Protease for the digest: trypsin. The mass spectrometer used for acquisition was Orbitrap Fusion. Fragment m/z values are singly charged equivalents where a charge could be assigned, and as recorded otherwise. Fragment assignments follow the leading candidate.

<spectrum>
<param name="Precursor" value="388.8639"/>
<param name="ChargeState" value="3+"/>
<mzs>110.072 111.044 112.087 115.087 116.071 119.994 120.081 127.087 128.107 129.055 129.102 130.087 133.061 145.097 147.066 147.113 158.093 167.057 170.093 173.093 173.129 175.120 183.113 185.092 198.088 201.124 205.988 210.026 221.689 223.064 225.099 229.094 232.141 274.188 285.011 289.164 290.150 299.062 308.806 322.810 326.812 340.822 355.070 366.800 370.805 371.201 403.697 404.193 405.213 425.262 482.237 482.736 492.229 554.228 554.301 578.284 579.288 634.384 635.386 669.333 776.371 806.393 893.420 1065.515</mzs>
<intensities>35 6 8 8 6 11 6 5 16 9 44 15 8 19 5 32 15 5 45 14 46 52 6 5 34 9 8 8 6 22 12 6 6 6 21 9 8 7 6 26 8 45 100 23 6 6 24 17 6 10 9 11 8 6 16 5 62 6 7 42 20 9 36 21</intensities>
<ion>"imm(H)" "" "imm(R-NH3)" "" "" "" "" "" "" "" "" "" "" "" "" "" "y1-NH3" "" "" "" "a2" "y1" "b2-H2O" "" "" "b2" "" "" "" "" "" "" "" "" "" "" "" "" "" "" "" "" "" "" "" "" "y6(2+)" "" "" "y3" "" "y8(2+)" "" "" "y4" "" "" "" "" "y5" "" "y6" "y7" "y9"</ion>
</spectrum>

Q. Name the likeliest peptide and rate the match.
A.
1. VTASHDEHLR	0.99

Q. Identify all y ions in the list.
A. y1, y3, y4, y5, y6, y7, y8 and y9.

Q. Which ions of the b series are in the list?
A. b2.

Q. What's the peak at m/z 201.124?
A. The identity of the m/z 201.124 peak is b2: the first 2 residues (VT), charge 1+.

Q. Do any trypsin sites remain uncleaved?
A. No missed sites.